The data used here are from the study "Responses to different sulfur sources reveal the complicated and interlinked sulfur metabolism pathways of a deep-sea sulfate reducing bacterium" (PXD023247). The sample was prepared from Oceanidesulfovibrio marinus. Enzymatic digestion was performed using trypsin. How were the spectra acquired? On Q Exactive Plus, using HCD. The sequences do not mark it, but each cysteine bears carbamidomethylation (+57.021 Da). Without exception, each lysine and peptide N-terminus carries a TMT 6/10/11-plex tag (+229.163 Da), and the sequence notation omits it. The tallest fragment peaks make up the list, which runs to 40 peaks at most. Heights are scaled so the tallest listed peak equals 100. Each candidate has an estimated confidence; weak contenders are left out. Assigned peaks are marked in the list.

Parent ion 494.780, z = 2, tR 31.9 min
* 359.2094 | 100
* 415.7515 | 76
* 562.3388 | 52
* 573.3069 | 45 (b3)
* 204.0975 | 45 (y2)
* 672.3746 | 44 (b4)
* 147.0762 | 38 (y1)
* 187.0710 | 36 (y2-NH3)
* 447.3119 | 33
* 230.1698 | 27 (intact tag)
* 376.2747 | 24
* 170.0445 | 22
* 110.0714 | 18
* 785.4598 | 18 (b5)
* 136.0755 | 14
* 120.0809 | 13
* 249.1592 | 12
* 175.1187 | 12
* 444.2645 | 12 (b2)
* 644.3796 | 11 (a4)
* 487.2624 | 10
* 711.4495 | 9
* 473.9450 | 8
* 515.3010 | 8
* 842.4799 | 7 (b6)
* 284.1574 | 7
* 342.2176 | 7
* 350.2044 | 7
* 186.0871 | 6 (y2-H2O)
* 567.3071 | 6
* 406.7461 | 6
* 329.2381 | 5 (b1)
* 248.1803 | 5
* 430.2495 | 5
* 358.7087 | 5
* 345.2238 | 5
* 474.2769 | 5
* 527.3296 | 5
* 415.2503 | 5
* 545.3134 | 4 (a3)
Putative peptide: VDEVLGQ, probability 0.99
Chemical formula: C40[13C]4H74N9[15N]O15; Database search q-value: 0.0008; Source protein: Response regulator (DQK91_19400, A0A6P1ZAW0); Location: 116-122; Neutral mass: 987.545 Da; Stretches of unproven order: none